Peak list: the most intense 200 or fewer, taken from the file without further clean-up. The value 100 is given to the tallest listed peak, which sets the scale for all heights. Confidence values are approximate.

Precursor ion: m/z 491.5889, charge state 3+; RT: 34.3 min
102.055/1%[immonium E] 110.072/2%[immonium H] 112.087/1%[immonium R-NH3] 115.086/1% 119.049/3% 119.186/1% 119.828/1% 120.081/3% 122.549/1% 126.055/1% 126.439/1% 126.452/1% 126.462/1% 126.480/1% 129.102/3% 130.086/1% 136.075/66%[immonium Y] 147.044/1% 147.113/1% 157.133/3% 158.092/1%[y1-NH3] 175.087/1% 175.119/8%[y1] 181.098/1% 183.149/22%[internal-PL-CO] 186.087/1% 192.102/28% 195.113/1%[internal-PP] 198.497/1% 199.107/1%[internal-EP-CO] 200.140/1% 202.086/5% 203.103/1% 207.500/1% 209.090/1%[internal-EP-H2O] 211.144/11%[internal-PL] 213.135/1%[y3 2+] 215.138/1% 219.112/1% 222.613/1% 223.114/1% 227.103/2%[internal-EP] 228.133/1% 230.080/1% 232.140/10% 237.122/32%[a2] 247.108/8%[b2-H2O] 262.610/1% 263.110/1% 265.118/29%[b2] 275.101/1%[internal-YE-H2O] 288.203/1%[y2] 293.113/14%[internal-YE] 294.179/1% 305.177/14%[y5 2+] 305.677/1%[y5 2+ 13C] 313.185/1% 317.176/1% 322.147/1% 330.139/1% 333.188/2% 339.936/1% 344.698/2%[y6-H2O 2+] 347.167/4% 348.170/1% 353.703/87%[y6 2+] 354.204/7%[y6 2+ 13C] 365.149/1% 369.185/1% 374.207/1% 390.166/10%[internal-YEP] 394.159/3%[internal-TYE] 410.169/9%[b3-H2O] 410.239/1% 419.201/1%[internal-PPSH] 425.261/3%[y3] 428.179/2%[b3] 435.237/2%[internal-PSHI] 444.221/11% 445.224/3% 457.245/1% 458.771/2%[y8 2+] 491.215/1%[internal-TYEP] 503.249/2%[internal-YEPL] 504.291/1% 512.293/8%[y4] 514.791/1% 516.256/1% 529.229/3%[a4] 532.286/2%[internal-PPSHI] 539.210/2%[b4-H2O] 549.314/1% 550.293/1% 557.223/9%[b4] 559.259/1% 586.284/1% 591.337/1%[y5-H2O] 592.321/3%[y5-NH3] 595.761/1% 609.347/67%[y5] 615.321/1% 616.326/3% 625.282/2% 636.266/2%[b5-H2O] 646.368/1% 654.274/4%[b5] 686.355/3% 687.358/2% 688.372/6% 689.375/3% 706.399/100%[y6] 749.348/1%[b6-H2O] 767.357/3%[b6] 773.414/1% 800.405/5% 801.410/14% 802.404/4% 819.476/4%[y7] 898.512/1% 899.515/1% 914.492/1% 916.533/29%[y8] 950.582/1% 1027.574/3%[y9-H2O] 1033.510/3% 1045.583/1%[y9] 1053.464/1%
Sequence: YTYEPLPPSHIR
Est. probability: 0.99
Error: -0.7 ppm
Share of listed intensity explained: 78%
Cleavages seen: 10 of 11
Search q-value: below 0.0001
Protein's organism: Sordaria macrospora
Measured neutral mass: 1471.745 Da

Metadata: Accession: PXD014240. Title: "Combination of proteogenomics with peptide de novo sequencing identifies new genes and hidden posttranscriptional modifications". In terms of species, the sample is from Sordaria macrospora. Digestion protease: trypsin.